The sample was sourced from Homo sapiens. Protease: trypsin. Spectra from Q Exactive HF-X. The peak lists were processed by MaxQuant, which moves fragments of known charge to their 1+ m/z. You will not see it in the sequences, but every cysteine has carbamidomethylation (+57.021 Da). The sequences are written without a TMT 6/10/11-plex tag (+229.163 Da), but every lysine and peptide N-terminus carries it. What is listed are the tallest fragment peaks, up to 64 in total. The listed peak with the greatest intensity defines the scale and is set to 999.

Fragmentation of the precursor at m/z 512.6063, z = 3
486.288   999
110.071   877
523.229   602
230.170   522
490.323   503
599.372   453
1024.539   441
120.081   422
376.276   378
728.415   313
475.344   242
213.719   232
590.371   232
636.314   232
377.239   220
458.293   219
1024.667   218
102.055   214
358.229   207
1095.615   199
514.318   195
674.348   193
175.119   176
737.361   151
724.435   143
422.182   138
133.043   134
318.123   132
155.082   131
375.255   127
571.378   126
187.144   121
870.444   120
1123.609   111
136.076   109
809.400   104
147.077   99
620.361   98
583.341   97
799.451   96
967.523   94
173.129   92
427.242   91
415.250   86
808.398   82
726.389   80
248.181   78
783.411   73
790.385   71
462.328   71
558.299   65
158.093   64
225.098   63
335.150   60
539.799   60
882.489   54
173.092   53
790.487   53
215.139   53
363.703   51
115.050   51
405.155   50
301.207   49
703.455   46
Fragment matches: 175.119 y1 +R | 335.150 y2 +C | 422.182 y3 +S | 523.229 y4 +T | 636.314 y5 +L | 737.361 y6 +T | 808.398 y7 +A | 301.207 b1 +A | 358.229 b2 +G | 486.288 b3 +Q | 599.372 b4 +L | 728.415 b5 +E | 799.451 b6 +A | 158.093 y1-NH3 | 318.123 y2-NH3 | 405.155 y3-NH3 | 790.385 y7-H2O | 882.489 b7-H2O | 458.293 a3 | 571.378 a4 | 102.055 immonium E | 133.043 immonium C(cam) | 230.170 whole tag
Proposed peptide: AGQLEATLTSCR (very strong)
Elemental formula: C60[13C]4H111N18[15N]O22S; Calculated monoisotopic mass: 1534.7976 Da; Precursor error: -0.4 ppm; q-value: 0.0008; Source protein: Protein Hook homolog 2 (HOOK2, Q96ED9); Protein positions: 307-318; Protein's organism: Homo sapiens; Order not fixed by the main ion series: none